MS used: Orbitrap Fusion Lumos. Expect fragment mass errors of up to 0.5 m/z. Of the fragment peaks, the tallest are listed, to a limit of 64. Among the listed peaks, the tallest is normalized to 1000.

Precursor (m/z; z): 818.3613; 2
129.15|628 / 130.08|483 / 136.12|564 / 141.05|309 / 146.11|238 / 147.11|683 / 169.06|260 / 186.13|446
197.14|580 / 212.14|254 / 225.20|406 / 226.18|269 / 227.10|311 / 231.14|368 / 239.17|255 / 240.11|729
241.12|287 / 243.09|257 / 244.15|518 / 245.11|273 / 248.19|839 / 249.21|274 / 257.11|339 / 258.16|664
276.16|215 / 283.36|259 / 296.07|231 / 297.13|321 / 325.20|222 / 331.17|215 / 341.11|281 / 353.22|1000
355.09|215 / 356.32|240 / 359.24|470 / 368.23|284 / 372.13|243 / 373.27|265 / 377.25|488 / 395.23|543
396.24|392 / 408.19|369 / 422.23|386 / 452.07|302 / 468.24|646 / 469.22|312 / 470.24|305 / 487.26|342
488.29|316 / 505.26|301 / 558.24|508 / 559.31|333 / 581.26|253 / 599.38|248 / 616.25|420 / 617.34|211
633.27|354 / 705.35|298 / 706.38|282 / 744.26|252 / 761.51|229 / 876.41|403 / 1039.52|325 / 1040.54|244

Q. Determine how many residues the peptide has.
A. The peptide is 13 residues long.

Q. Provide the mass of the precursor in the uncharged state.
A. Result 1634.708 Da; calc: (m/z − 1.00728) × 2.

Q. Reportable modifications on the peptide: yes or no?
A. Yes, this peptide carries ammonia loss on the N-terminus.

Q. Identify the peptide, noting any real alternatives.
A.
1. [Ammonia-loss]-QLQDEYDQQQTEK	0.99

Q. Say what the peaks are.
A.
* 147.11 = y1
* 276.16 = y2
* 377.25 = y3
* 505.26 = y4
* 633.27 = y5
* 761.51 = y6
* 876.41 = y7
* 1039.52 = y8
* 225.20 = b2
* 353.22 = b3
* 468.24 = b4
* 129.15 = y1-H2O
* 197.14 = a2
* 325.20 = a3
* 136.12 = immonium Y
* 1040.54 = y8 iso1

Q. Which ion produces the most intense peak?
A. The annotation at m/z 353.22 is b3, which stands for the first 3 residues (QLQ), charge 1+.